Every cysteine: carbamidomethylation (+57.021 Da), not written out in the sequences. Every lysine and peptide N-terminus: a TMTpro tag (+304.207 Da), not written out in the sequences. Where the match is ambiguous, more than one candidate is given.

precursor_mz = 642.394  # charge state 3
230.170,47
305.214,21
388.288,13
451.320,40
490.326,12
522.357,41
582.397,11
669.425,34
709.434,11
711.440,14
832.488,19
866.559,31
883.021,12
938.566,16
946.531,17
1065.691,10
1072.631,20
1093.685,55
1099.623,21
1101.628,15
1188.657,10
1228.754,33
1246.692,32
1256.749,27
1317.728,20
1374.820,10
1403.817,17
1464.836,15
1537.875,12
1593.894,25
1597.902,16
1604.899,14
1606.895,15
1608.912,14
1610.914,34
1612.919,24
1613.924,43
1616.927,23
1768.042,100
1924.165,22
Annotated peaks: 451.320 y1, 522.357 y2, 669.425 y3, 832.488 y4, 946.531 y5, 1188.657 y7, 866.559 b2, 490.326 b3++, 1093.685 b4, 1256.749 b5, 1403.817 b6, 1065.691 a4, 1228.754 a5, 305.214 tag ion
Best hit: KELNYFAK
Match probability: 0.99
Modified residues: only the fixed ones; Elemental formula: C72[13C]21H148N14[15N]6O22; Monoisotopic mass: 1924.1604 Da; Cleavages seen: 7 of 7; Protein: Phosphoglycerate kinase 1 (Pgk1, P09411); Position in protein: 192-199; Taxon: Mus musculus

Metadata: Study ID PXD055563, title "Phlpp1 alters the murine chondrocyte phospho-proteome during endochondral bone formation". The sample was sourced from Mus musculus. Cleavage enzyme: trypsin. Instrument of acquisition: Orbitrap Fusion Lumos.